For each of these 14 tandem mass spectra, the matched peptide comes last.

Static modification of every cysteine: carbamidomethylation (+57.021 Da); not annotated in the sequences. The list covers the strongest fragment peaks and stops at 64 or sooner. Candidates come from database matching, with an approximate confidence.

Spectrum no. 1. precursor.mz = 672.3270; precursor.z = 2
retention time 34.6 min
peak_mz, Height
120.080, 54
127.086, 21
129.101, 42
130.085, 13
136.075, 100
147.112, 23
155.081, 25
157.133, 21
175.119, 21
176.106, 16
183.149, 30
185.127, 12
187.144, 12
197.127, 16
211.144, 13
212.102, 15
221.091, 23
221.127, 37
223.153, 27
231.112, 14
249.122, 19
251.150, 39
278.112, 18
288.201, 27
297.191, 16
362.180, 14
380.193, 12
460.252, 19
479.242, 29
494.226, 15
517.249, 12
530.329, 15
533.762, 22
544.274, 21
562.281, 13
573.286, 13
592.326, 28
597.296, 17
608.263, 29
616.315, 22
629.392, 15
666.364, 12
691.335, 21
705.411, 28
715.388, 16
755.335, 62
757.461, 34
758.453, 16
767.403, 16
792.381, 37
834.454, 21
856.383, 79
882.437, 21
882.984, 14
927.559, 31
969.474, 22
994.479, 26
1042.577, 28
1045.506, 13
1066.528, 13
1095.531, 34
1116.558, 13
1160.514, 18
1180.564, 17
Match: FTTCEILGSSTK, 99%
Mass error: -3.3 ppm; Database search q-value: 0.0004; Source protein: Probable DNA polymerase epsilon subunit 2 (pole-2, Q19196); Taxon: Caenorhabditis elegans
Assigned peaks:
| m/z | ion |
|---|---|
| 120.08 | immonium F |
| 129.10 | y1-H2O |
| 130.09 | y1-NH3 |
| 147.11 | y1 |
| 221.13 | a2 |
| 231.11 | b2-H2O |
| 249.12 | b2 |
| 479.24 | y5 |
| 592.33 | y6 |
| 705.41 | y7 |
| 834.45 | y8 |
| 994.48 | y9 |
| 1095.53 | y10 |

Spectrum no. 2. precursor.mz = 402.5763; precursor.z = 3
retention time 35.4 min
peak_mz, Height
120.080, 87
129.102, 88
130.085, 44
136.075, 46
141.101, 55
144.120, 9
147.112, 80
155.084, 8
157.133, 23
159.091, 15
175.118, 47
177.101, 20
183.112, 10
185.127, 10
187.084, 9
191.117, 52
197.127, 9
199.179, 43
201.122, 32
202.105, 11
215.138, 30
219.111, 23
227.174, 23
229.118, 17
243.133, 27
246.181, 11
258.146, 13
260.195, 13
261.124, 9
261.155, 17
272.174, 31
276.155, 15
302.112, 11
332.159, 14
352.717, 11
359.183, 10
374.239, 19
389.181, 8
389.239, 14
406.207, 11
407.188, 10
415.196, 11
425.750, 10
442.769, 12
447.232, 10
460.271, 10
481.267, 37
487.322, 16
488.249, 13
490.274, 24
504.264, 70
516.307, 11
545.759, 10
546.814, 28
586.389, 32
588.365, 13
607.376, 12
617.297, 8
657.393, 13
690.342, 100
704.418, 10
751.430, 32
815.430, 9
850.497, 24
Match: LLEVYKDVVK, 99%
Mass error: +0.3 ppm; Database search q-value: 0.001; Source protein: Histone-lysine N-methyltransferase set-1 (set-1, Q22795); Taxon: Caenorhabditis elegans
Assigned peaks:
| m/z | ion |
|---|---|
| 129.10 | y1-H2O |
| 130.09 | y1-NH3 |
| 136.08 | immonium Y |
| 147.11 | y1 |
| 199.18 | a2 |
| 227.17 | b2 |
| 246.18 | y2 |
| 407.19 | internal YKD |
| 425.75 | y7++ |
| 460.27 | y4 |
| 481.27 | y8-H2O++ |
| 490.27 | y8++ |
| 546.81 | y9++ |
| 588.37 | y5 |
| 751.43 | y6 |
| 850.50 | y7 |

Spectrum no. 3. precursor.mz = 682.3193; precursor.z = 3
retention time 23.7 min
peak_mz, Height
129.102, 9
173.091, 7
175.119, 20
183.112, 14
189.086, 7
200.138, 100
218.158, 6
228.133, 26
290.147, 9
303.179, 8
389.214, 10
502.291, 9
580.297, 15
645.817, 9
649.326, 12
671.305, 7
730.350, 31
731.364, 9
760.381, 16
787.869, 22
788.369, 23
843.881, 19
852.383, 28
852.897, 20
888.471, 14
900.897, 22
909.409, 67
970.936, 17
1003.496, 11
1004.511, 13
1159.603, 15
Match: NLNEDGNEGVDKEEIVDR, 99%
Mass error: +0.8 ppm; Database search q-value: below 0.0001; Source protein: X-linked retinitis pigmentosa GTPase regulator homolog (glo-4, Q5DX34); Taxon: Caenorhabditis elegans
Assigned peaks:
| m/z | ion |
|---|---|
| 175.12 | y1 |
| 200.14 | a2 |
| 228.13 | b2 |
| 290.15 | y2 |
| 389.21 | y3 |
| 502.29 | y4 |
| 580.30 | y10++ |
| 730.35 | y13++ |
| 760.38 | y6 |
| 787.87 | y14++ |
| 788.37 | y14++ M+1 |
| 843.88 | y15-NH3++ |
| 852.38 | y15++ |
| 888.47 | y7 |
| 900.90 | y16-NH3++ |
| 909.41 | y16++ |
| 1003.50 | y8 |
| 1159.60 | y10 |

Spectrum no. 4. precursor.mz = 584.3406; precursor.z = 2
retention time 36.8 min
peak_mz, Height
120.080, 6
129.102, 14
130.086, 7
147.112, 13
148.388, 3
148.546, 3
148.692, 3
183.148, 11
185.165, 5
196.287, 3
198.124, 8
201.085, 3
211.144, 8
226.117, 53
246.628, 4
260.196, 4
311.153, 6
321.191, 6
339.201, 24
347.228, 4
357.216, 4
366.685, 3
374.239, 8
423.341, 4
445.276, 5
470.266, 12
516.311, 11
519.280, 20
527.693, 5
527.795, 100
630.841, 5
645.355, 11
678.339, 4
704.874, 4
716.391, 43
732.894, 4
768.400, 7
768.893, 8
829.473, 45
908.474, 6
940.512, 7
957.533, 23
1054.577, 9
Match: IPQIAEAANLK, 99%
Mass error: +0.6 ppm; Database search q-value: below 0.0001; Source protein: Ral GTPase-activating protein subunit alpha/beta N-terminal domain-containing protein (hgap-2, A0A1I6CM66); Taxon: Caenorhabditis elegans
Assigned peaks:
| m/z | ion |
|---|---|
| 129.10 | y1-H2O |
| 130.09 | y1-NH3 |
| 147.11 | y1 |
| 183.15 | a2 |
| 198.12 | internal PQ-CO |
| 201.09 | internal AE |
| 211.14 | b2 |
| 226.12 | internal PQ |
| 260.20 | y2 |
| 321.19 | b3-H2O |
| 339.20 | b3 |
| 357.22 | y3-NH3 |
| 374.24 | y3 |
| 445.28 | y4 |
| 470.27 | y9-H2O++ |
| 516.31 | y5 |
| 519.28 | y10-NH3++ |
| 527.80 | y10++ |
| 645.36 | y6 |
| 716.39 | y7 |
| 829.47 | y8 |
| 908.47 | b9 |
| 940.51 | y9-NH3 |
| 957.53 | y9 |
| 1054.58 | y10 |

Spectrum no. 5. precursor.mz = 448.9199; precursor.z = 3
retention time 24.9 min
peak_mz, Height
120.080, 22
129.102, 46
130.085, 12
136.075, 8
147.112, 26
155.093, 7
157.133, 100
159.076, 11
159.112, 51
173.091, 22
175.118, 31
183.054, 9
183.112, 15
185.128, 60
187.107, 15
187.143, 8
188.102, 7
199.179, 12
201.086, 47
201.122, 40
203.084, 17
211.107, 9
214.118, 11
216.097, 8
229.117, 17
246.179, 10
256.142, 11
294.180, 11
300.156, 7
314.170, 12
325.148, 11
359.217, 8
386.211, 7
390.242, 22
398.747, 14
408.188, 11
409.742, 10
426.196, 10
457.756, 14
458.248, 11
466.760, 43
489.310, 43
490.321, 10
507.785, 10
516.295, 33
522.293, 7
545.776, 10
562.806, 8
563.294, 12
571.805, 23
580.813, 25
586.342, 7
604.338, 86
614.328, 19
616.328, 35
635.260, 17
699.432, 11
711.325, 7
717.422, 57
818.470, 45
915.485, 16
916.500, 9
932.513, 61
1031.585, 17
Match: LAEVNTLDVSKR, 99%
Mass error: -2.2 ppm; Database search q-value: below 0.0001
Assigned peaks:
| m/z | ion |
|---|---|
| 157.13 | a2 |
| 159.11 | internal VS-CO |
| 173.09 | internal AE-CO |
| 175.12 | y1 |
| 185.13 | b2 |
| 187.11 | internal VS |
| 188.10 | internal NT-CO |
| 201.09 | internal AE |
| 201.12 | internal EV-CO |
| 211.11 | internal EV-H2O |
| 214.12 | internal VN |
| 216.10 | internal NT |
| 229.12 | internal EV |
| 300.16 | internal AEV |
| 314.17 | b3 |
| 359.22 | y6++ |
| 390.24 | y3 |
| 409.74 | y7++ |
| 457.76 | y8-H2O++ |
| 458.25 | y8-NH3++ |
| 466.76 | y8++ |
| 489.31 | y4 |
| 507.79 | y9-NH3++ |
| 516.30 | y9++ |
| 571.81 | y10-H2O++ |
| 580.81 | y10++ |
| 604.34 | y5 |
| 616.33 | y11++ |
| 717.42 | y6 |
| 818.47 | y7 |
| 915.49 | y8-NH3 |
| 932.51 | y8 |
| 1031.59 | y9 |

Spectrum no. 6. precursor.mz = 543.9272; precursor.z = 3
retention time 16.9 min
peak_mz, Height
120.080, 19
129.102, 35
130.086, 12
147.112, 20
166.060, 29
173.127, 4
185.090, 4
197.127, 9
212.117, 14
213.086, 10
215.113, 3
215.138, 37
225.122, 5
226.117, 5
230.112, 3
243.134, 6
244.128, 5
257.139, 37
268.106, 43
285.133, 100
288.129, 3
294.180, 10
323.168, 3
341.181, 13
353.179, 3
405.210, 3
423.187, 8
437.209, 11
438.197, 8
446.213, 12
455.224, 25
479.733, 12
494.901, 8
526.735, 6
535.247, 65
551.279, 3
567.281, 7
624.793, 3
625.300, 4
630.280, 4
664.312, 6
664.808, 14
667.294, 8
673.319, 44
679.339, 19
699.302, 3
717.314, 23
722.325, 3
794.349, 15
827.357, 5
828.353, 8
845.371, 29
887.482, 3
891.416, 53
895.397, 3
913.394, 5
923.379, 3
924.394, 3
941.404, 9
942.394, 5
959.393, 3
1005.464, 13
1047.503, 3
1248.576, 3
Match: FHPDKNPDGAEQFK, 99%
Mass error: +0.9 ppm; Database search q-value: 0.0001; Source protein: DNaJ domain (Prokaryotic heat shock protein) (dnj-12, O45502); Taxon: Caenorhabditis elegans
Assigned peaks:
| m/z | ion |
|---|---|
| 120.08 | immonium F |
| 129.10 | y1-H2O |
| 130.09 | y1-NH3 |
| 147.11 | y1 |
| 185.09 | internal PD-CO |
| 213.09 | internal PD |
| 244.13 | internal DK |
| 257.14 | a2 |
| 285.13 | b2 |
| 294.18 | y2 |
| 341.18 | internal PDK |
| 405.21 | y3-NH3 |
| 437.21 | y8-H2O++ |
| 446.21 | y8++ |
| 455.22 | internal PDKN |
| 494.90 | y13+++ |
| 551.28 | y4 |
| 567.28 | y10++ |
| 624.79 | y11++ |
| 625.30 | b5 |
| 664.31 | y12-H2O++ |
| 664.81 | y12-NH3++ |
| 673.32 | y12++ |
| 679.34 | y6 |
| 722.33 | b6-NH3 |
| 891.42 | y8 |
| 1005.46 | y9 |
| 1248.58 | y11 |

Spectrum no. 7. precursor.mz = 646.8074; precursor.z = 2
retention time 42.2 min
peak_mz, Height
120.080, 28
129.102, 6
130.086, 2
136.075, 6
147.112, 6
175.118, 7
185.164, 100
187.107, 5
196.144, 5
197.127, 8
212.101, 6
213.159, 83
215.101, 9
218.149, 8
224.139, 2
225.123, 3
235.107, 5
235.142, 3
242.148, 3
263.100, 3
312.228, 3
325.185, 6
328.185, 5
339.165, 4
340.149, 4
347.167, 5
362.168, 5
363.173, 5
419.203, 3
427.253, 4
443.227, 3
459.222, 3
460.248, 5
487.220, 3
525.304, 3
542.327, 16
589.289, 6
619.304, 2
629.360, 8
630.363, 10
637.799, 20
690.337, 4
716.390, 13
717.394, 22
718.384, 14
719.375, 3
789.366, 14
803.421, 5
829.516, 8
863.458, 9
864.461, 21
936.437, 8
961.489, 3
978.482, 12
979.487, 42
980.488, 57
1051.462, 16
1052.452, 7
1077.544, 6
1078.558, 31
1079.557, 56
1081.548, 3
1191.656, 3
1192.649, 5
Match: QLDFAEELGDR, 99%
Mass error: -3.2 ppm; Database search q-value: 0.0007; Source protein: Tetratricopeptide repeat protein 28 (ags-3, Q19955); Taxon: Caenorhabditis elegans
Assigned peaks:
| m/z | ion |
|---|---|
| 120.08 | immonium F |
| 175.12 | y1 |
| 224.14 | b2-H2O |
| 225.12 | b2-NH3 |
| 242.15 | b2 |
| 339.17 | b3-H2O |
| 340.15 | b3-NH3 |
| 347.17 | y3 |
| 460.25 | y4 |
| 487.22 | b4-NH3 |
| 589.29 | y5 |
| 637.80 | prec-H2O++ |
| 789.37 | y7 |
| 936.44 | y8 |
| 1051.46 | y9 |

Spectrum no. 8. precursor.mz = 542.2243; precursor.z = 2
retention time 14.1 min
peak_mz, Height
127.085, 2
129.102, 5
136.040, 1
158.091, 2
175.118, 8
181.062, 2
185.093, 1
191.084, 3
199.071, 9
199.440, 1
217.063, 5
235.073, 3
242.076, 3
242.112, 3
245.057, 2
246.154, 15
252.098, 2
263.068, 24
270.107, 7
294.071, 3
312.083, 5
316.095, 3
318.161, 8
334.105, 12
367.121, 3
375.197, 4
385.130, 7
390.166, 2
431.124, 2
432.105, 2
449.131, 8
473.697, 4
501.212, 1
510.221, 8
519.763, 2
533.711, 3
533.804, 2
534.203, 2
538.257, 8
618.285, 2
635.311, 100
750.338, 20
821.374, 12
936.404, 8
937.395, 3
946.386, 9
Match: M[Oxidation]DADPYEAR, 99%
Mass error: +0.2 ppm; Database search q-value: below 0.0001; Source protein: Histone-lysine N-methyltransferase met-2 (met-2, P34544); Taxon: Caenorhabditis elegans
Assigned peaks:
| m/z | ion |
|---|---|
| 158.09 | y1-NH3 |
| 175.12 | y1 |
| 199.07 | b2-CH4SO |
| 235.07 | a2 |
| 245.06 | b2-H2O |
| 246.15 | y2 |
| 263.07 | b2 |
| 270.11 | b3-CH4SO |
| 316.10 | b3-H2O |
| 318.16 | y5++ |
| 334.11 | b3 |
| 375.20 | y3 |
| 385.13 | b4-CH4SO |
| 390.17 | internal PYE |
| 431.12 | b4-H2O |
| 449.13 | b4 |
| 510.22 | prec-CH4SO++ |
| 533.71 | prec-NH3++ |
| 538.26 | y4 |
| 618.29 | y5-NH3 |
| 635.31 | y5 |
| 750.34 | y6 |
| 821.37 | y7 |
| 936.40 | y8 |

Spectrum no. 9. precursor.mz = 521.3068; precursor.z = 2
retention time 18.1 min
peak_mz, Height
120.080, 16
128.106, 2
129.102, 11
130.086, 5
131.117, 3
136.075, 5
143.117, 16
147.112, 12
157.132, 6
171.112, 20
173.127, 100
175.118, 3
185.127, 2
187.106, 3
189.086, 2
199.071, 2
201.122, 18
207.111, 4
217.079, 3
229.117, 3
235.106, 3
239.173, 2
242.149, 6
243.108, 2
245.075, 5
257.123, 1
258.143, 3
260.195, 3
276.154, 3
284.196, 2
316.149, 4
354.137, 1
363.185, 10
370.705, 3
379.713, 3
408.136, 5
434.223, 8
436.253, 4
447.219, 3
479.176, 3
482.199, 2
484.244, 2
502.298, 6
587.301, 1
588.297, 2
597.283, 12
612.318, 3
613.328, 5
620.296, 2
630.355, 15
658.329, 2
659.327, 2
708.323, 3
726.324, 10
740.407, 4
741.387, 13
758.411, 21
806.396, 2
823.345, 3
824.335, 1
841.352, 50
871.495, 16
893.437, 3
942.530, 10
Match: VAIQQNQIK, 99%
Mass error: +1.2 ppm; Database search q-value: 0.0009; Source protein: Egg-laying defective protein 27 (egl-27, Q09228); Taxon: Caenorhabditis elegans
Assigned peaks:
| m/z | ion |
|---|---|
| 129.10 | y1-H2O |
| 130.09 | y1-NH3 |
| 143.12 | a2 |
| 147.11 | y1 |
| 171.11 | b2 |
| 260.20 | y2 |
| 284.20 | b3 |
| 379.71 | y6++ |
| 436.25 | y7++ |
| 502.30 | y4 |
| 613.33 | y5-NH3 |
| 630.36 | y5 |
| 741.39 | y6-NH3 |
| 758.41 | y6 |
| 871.50 | y7 |
| 942.53 | y8 |

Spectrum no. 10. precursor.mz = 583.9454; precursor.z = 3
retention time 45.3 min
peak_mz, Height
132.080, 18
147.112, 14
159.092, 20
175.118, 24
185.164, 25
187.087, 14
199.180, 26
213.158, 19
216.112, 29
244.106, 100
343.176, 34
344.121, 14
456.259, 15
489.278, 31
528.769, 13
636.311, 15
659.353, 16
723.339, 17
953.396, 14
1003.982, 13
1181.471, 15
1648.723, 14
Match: GWVLLGGNDDSM[Oxidation]TNVR, 99%
Mass error: -0.5 ppm; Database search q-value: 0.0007; Source protein: UNC-34 (unc-34, G5EG53); Taxon: Caenorhabditis elegans
Assigned peaks:
| m/z | ion |
|---|---|
| 159.09 | immonium W |
| 175.12 | y1 |
| 185.16 | internal VL-CO |
| 213.16 | internal VL |
| 216.11 | a2 |
| 244.11 | b2 |
| 343.18 | b3 |
| 344.12 | internal GGND |
| 456.26 | b4 |
| 489.28 | y4 |
| 636.31 | y5 |
| 723.34 | y6 |
| 953.40 | y8 |
| 1181.47 | y11 |

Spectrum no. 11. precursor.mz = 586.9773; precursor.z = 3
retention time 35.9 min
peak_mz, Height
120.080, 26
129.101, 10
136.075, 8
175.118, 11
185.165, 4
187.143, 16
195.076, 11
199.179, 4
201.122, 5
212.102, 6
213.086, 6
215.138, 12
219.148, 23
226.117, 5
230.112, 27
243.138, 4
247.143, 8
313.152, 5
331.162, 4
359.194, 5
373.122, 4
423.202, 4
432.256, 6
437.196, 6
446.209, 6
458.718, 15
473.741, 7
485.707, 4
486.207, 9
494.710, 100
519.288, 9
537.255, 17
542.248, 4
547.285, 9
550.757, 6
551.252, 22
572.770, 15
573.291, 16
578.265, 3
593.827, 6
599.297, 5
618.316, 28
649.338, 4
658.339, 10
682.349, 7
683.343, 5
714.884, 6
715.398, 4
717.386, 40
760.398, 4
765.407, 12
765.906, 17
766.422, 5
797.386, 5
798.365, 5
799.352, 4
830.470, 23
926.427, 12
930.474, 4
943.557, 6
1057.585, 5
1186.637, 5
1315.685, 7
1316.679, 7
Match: TQTLEENLLVADKER, 99%
Mass error: -3.3 ppm; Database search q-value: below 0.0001; Source protein: Rho-associated protein kinase let-502 (let-502, P92199); Taxon: Caenorhabditis elegans
Assigned peaks:
| m/z | ion |
|---|---|
| 175.12 | y1 |
| 212.10 | b2-H2O |
| 213.09 | b2-NH3 |
| 230.11 | b2 |
| 313.15 | b3-H2O |
| 331.16 | b3 |
| 359.19 | y6++ |
| 432.26 | y3 |
| 547.29 | y4 |
| 573.29 | b5 |
| 593.83 | y10++ |
| 618.32 | y5 |
| 649.34 | y11-H2O++ |
| 658.34 | y11++ |
| 714.88 | y12++ |
| 717.39 | y6 |
| 765.41 | y13++ |
| 765.91 | y13++ M+1 |
| 798.37 | b7-H2O |
| 799.35 | b7-NH3 |
| 830.47 | y7 |
| 943.56 | y8 |
| 1057.59 | y9 |
| 1186.64 | y10 |
| 1315.69 | y11 |
| 1316.68 | y11 M+1 |

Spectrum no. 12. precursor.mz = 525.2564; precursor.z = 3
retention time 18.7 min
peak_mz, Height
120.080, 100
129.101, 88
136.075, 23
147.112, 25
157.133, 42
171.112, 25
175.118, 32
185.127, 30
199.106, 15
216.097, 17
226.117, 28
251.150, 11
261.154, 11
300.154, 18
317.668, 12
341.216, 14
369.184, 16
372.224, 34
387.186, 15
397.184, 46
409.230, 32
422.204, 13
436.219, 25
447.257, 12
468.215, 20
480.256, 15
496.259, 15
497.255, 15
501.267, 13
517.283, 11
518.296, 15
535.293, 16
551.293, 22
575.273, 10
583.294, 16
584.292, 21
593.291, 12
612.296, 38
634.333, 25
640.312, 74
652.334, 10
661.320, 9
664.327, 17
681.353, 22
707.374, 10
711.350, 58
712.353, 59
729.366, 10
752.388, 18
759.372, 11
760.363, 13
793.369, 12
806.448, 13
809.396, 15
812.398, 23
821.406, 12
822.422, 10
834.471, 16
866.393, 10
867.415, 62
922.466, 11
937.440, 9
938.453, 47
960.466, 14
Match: HLASAATEEEVAM[Oxidation]AK, 99%
Mass error: +1.3 ppm; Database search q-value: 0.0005; Source protein: Cytochrome b-c1 complex subunit 1, mitochondrial (ucr-1, P98080); Taxon: Caenorhabditis elegans
Assigned peaks:
| m/z | ion |
|---|---|
| 129.10 | y1-H2O |
| 147.11 | y1 |
| 251.15 | b2 |
| 317.67 | b7-H2O++ |
| 372.22 | y4-CH4SO |
| 397.18 | y7++ |
| 436.22 | y4 |
| 480.26 | b5 |
| 535.29 | y5 |
| 551.29 | b6 |
| 634.33 | b7-H2O |
| 652.33 | b7 |
| 664.33 | y6 |
| 793.37 | y7 |

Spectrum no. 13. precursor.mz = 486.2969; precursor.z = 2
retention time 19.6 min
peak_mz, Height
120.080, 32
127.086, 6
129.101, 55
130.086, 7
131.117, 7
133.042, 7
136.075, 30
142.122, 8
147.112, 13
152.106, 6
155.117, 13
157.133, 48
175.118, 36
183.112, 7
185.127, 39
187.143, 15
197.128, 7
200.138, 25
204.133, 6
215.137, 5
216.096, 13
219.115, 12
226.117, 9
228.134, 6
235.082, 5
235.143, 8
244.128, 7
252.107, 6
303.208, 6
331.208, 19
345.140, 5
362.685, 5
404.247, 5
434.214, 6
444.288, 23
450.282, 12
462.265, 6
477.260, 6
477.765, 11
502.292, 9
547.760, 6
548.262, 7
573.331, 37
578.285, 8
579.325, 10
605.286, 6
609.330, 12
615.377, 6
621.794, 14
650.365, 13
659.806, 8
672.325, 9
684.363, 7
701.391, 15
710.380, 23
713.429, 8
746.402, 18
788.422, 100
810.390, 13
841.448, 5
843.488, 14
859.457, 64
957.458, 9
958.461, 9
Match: KDLLAANVK, 90%
Mass error: -1.9 ppm; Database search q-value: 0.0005; Source protein: Malate dehydrogenase, cytoplasmic (mdh-1, Q9UAV5); Taxon: Caenorhabditis elegans
Assigned peaks:
| m/z | ion |
|---|---|
| 129.10 | y1-H2O |
| 130.09 | y1-NH3 |
| 147.11 | y1 |
| 226.12 | b2-H2O |
| 244.13 | b2 |
| 502.29 | y5 |
| 615.38 | y6 |
| 843.49 | y8 |

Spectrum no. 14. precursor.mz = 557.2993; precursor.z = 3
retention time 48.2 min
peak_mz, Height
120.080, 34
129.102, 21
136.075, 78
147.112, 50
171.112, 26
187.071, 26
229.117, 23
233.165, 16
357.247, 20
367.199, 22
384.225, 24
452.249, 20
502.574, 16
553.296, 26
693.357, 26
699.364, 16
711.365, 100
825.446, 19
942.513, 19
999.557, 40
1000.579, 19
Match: QAAILYGELGTTSFAK, 90%
Mass error: +2.3 ppm; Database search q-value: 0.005; Source protein: UDP-Glucose Glycoprotein glucosylTransferase (uggt-1, Q9GPA0); Taxon: Caenorhabditis elegans
Assigned peaks:
| m/z | ion |
|---|---|
| 120.08 | immonium F |
| 129.10 | y1-H2O |
| 136.08 | immonium Y |
| 147.11 | y1 |
| 171.11 | internal LG |
| 187.07 | internal GE |
| 367.20 | b4-NH3 |
| 384.23 | b4 |
| 452.25 | y4 |
| 553.30 | y5 |
| 693.36 | y7-H2O |
| 711.37 | y7 |

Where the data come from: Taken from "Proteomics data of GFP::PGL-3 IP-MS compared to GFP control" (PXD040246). Species sampled: Caenorhabditis elegans. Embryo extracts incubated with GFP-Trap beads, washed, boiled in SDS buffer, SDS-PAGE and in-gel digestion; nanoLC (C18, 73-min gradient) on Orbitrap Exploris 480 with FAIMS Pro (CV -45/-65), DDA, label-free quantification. Conditions of this sample: material: embryos; treatment: heat stress (26 °C); extract: GFP-Trap immunoprecipitation. Cleavage enzyme: trypsin. Note that the data were acquired on Orbitrap Exploris 480 with HCD fragmentation.